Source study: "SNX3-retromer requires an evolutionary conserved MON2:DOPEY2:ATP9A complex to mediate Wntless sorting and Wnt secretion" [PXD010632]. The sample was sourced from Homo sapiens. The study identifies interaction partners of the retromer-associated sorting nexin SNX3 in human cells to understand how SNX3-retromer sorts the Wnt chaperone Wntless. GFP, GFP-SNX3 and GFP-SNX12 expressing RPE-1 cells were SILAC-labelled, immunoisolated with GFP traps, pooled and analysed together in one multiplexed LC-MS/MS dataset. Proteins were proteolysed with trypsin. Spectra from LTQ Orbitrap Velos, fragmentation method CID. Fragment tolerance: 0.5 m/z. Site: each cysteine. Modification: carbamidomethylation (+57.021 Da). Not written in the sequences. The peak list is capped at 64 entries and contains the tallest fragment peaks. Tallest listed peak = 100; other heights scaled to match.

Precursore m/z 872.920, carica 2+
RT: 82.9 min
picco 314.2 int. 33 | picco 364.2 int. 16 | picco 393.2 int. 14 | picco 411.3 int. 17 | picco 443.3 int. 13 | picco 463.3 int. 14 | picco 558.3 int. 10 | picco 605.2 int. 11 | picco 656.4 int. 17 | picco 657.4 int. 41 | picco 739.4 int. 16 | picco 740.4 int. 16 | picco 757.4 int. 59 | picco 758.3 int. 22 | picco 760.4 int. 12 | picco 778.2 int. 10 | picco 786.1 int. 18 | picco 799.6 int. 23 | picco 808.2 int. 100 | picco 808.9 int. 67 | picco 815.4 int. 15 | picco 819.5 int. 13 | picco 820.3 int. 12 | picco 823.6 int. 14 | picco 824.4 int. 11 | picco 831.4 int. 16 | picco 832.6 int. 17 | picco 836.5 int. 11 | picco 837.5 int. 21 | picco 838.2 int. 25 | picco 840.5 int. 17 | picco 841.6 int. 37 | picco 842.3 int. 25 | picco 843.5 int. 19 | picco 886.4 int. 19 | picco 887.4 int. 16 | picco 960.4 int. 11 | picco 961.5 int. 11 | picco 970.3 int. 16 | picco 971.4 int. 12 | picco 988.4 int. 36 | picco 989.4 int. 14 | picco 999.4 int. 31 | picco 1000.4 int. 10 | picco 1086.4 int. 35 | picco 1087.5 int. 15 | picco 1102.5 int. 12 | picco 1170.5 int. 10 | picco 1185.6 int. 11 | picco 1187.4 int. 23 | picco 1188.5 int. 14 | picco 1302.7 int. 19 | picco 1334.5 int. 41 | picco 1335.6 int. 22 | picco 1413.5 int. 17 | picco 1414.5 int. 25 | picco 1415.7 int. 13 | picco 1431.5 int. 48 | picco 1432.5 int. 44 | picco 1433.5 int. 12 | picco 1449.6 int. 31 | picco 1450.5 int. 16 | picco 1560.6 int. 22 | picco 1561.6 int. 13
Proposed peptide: ER[+10.0083]DFTSLENTVEER[+10.0083] [99%]
Theoretical neutral mass: 1743.8178 Da
Share of listed intensity explained: 62%
Taxon: Homo sapiens
Residues the ladder does not order: T10-V11
Ions assigned:
314.2	y2
443.3	y3
757.4	y6
886.4	y7
999.4	y8
1086.4	y9
1187.4	y10
1334.5	y11
1449.6	y12
808.2	y13++
411.3	b3
558.3	b4
988.4	b8
1102.5	b9
1302.7	b11
1431.5	b12
1560.6	b13
739.4	y6-H2O
740.4	y6-NH3
1170.5	y10-NH3
393.2	b3-H2O
970.3	b8-H2O
1185.6	b10-H2O
1413.5	b12-H2O
1414.5	b12-NH3
758.3	y6 isotope
971.4	b8-H2O isotope
989.4	b8 isotope
1000.4	y8 isotope
1087.5	y9 isotope
1188.5	y10 isotope
1335.6	y11 isotope
1415.7	b12-NH3 isotope
1432.5	b12 isotope
1450.5	y12 isotope
1561.6	b13 isotope